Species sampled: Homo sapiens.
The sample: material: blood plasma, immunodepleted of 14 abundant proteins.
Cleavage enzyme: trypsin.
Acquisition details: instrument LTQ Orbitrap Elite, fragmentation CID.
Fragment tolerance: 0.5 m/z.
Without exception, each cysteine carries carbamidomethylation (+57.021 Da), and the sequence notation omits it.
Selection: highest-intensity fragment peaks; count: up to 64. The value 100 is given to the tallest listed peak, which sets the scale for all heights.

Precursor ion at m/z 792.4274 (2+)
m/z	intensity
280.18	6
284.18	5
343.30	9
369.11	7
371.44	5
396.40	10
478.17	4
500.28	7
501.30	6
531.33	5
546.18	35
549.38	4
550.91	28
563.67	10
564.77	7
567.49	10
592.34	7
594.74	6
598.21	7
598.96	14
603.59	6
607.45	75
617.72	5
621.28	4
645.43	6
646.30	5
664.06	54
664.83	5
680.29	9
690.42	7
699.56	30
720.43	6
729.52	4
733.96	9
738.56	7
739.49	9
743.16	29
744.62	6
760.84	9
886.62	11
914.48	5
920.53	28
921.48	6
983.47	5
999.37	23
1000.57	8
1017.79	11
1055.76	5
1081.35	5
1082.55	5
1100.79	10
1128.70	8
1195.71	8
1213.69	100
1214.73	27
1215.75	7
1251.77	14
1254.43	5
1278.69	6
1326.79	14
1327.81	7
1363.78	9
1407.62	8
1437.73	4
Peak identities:
y5+ 592.34
y6+ 720.43
y8+ 920.53
y10+ 1100.79
y10++ 550.91
y11+ 1213.69
y11++ 607.45
y12+ 1326.79
y12++ 664.06
y13++ 699.56
y14++ 743.16
b4+ 371.44
b6+ 567.49
b13+ 1251.77
b14+ 1437.73
y10-H2O+ 1082.55
y11-H2O+ 1195.71
y14-H2O++ 733.96
b6-H2O+ 549.38
a4+ 343.30
y8+ M+1 921.48
y11+ M+1 1214.73
y12+ M+1 1327.81
Peptide: VSALLT(-h2o)PAEQTGTWK
Confidence: 85%
Mods: dehydration on T6
Molecular formula: C72H114N18O22
Intensity explained: 60%
Cleavages seen: 11 of 14
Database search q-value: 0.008
Protein match: Apolipoprotein B-100 (APOB, P04114)
Observed mass: 1582.840 Da